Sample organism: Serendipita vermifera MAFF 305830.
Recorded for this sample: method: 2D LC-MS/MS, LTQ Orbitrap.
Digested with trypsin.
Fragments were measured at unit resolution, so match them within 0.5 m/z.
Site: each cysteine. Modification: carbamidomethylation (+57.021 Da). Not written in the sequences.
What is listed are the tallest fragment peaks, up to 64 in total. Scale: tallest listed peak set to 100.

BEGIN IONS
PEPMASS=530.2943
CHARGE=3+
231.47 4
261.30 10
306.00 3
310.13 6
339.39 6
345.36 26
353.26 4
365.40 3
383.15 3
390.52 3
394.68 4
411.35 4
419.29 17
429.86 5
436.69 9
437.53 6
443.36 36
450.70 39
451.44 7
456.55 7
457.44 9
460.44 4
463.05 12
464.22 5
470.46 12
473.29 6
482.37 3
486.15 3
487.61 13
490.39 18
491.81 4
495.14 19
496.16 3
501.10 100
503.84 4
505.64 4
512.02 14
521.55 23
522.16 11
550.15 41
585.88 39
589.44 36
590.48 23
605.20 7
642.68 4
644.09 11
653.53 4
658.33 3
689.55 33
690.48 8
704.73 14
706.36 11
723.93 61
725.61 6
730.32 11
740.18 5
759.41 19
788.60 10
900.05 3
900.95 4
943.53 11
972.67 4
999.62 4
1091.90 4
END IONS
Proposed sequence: AAYLAVDPVVQDVTK (very high)
Monoisotopic mass: 1587.8508 Da; Precursor mass error: +6.4 ppm; Backbone bonds with an ion: 10 of 14; Source protein: Extracellular metalloproteinase (M408DRAFT_93800, A0A0C3BBV4); Residues: 227-241
Matched peaks:
501.10	y9(2+)
723.93	y13(2+)
550.15	y10(2+)
585.88	y11(2+)
450.70	b9(2+)
443.36	y8(2+)
589.44	b6
689.55	y6
345.36	y6(2+)
590.48	y5
759.41	y14(2+)
490.39	b5
419.29	b4
788.60	y7
690.48	y6 13C
999.62	b10
642.68	y12(2+)